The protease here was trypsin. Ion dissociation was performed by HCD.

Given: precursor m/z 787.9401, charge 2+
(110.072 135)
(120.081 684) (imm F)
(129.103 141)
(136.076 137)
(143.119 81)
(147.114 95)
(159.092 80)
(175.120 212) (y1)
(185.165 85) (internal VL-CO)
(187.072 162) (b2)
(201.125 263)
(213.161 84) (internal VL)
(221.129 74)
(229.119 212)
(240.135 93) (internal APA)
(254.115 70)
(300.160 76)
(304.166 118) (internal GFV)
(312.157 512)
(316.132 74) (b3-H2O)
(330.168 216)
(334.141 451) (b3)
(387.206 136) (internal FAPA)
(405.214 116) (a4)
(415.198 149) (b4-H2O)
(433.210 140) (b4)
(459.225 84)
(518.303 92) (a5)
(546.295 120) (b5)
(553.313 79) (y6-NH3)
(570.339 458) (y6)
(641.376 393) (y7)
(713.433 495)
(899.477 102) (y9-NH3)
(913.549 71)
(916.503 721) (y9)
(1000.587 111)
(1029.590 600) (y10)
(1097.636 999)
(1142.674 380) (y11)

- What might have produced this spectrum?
  EGFVLLQFAPAAGVR, secure, 99%

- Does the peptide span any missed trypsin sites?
  None.